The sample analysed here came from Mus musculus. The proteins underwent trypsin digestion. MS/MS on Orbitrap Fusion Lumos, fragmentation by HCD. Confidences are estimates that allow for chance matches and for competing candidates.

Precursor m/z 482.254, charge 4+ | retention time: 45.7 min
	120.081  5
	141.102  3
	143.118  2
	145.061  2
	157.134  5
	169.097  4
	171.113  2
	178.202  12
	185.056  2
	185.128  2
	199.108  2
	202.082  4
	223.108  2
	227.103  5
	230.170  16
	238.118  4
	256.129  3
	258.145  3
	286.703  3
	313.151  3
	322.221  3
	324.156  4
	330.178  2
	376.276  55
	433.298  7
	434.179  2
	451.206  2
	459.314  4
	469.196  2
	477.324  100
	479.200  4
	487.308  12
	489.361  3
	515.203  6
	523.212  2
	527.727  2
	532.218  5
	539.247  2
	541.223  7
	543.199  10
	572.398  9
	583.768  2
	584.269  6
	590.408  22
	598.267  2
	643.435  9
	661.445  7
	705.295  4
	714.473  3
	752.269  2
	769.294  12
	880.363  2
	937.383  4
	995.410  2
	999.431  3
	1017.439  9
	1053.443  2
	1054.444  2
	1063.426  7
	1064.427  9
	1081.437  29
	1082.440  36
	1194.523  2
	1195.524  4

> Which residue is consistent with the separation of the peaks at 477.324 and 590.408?
Difference 113.084, in line with leucine or isoleucine (L/I) (residue mass 113.084).

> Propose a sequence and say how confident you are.
SNM(+15.99)GHPEPASGLAALTK(+229.16)
Certainty: 95%

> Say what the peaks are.
376.276 y1; 477.324 y2; 590.408 y3; 661.445 y4; 202.082 b2; 543.199 b5; 769.294 b7; 937.383 b9; 469.196 b9^2+; 1081.437 b11; 541.223 b11^2+; 1194.523 b12; 459.314 y2-H2O; 572.398 y3-H2O; 286.703 y3-H2O^2+; 643.435 y4-H2O; 322.221 y4-H2O^2+; 714.473 y5-H2O; 185.056 b2-NH3; 479.200 b5-CH4SO; 705.295 b7-CH4SO; 752.269 b7-NH3; 1017.439 b11-CH4SO; 1063.426 b11-H2O; 532.218 b11-H2O^2+; 515.203 a5; 1053.443 a11; 141.102 internal-PA-CO; 143.118 internal-GL-CO; 145.061 internal-SG; 157.134 internal-LA-CO; 169.097 internal-PA; 171.113 internal-GL; 185.128 internal-LA; 199.108 internal-PE-CO; 227.103 internal-PE; 238.118 internal-PAS-H2O; 256.129 internal-PAS; 258.145 internal-SGL; 313.151 internal-PASG; 324.156 internal-PEP; 539.247 internal-PEPASG; 230.170 cleaved tag; 1054.444 a11 isotope; 1064.427 b11-H2O isotope; 1082.440 b11 isotope

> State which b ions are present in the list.
b2, b5, b7, b9, b11 and b12.

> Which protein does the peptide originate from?
Fatty acid synthase (Fasn, P19096), residues 327 to 343.